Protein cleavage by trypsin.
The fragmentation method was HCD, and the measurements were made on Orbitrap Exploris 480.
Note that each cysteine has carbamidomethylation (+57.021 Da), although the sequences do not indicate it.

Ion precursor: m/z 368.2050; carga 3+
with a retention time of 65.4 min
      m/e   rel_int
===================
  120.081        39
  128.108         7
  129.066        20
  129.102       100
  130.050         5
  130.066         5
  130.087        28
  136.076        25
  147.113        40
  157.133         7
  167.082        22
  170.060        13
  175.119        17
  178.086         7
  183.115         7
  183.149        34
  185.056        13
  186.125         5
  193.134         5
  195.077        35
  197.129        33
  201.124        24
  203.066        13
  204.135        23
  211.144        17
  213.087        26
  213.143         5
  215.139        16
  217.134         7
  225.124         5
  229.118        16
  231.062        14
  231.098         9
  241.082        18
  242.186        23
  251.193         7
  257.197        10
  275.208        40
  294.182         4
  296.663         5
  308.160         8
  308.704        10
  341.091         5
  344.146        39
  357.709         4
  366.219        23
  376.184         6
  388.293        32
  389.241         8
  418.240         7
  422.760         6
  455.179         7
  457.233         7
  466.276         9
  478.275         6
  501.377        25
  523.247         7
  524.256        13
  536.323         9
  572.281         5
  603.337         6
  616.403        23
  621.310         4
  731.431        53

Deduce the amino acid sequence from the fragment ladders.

For precursor m/z 368.2050 and charge 3+: neutral mass 1101.593 Da.

Take water plus a proton (19.018) as the start and read the y series from the C-terminus:
y1 147.113: +128.095 = K
y2 275.208: +128.095 = K
y3 388.293: +113.085 = L/I
y4 501.377: +113.084 = L/I
y5 616.403: +115.026 = D
y6 731.431: +115.028 = D
Beyond the last y ion, up to the whole peptide (MH+): 371.17 = a stretch of undetermined residues

The steps fix [371.17 Da]DDLLKK, where a mass stands for residues that they leave open. Each L may be isoleucine.

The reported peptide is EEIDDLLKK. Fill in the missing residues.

Gap 371.17 -> EEI (371.169)
Whole peptide: calculated 1101.592 Da, measured 1101.593.

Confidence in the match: 99%
Fragment annotation: 147.113 y1 +K, 275.208 y2 +K, 388.293 y3 +L, 501.377 y4 +L, 251.193 y4^2, 616.403 y5 +D, 308.704 y5^2, 731.431 y6 +D, 366.219 y6^2, 422.760 y7^2 +I, 129.102 y1-18, 130.087 y1-17, 257.197 y2-18, 357.709 y6-17^2, 478.275 y8-18^2, 241.082 b2-18, 231.098 a2, 344.146 IDD internal, 457.233 IDDL internal